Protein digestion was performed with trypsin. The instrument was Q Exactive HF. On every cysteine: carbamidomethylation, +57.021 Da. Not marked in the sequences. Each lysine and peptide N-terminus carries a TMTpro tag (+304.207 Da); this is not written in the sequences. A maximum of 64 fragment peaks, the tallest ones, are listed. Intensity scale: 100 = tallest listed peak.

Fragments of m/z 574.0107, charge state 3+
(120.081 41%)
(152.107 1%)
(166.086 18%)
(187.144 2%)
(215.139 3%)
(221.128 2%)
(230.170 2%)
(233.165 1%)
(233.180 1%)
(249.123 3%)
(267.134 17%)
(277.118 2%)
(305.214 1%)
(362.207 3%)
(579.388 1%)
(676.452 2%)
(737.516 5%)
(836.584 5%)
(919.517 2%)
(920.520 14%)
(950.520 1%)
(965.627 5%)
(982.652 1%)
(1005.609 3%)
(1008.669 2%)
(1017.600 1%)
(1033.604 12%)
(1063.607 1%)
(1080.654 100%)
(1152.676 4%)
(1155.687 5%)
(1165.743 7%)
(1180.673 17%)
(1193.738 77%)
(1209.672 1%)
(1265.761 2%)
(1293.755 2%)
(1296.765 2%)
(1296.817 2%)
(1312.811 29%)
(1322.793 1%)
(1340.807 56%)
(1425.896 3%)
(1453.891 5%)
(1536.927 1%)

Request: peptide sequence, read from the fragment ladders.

The neutral mass of the precursor (m/z 574.0107, 3+) is 1719.010 Da.

b ions read from the N-terminal end; the starting point is a proton (1.007):
b1 737.516: +736.509 = K(+304.21) with the terminal +304.21
b2 836.584: +99.068 = V
b3 965.627: +129.043 = E
b4 1080.654: +115.027 = D
b5 1193.738: +113.084 = L/I
b6 1340.807: +147.069 = F
b7 1453.891: +113.084 = L/I
Going from the last b ion to the whole peptide (MH+ minus water): 248.12 = a gap consistent with F + T

Sequence with mass gaps: KVEDLFL<248.12>. Leu and Ile weigh the same, so both are written L.

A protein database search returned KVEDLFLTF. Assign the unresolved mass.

- TF: calculated 248.116, observed 248.12
Whole peptide: calculated 1719.010 Da, measured 1719.010.

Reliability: 0.99
Fragment annotation: b4+ = 1080.654 | b5+ = 1193.738 | b6+ = 1340.807 | imm F = 120.081 | a6+ = 1312.811 | y1+ = 166.086 | y2+ = 267.134 | a5+ = 1165.743 | b7+ = 1453.891 | b3+ = 965.627 | b2+ = 836.584 | b1+ = 737.516 | internal LT = 215.139 | a7+ = 1425.896 | y3-H2O+ = 362.207 | y2-H2O+ = 249.123 | internal LT-CO = 187.144 | b8-H2O+ = 1536.927 | cleaved tag = 305.214 | b6-H2O+ = 1322.793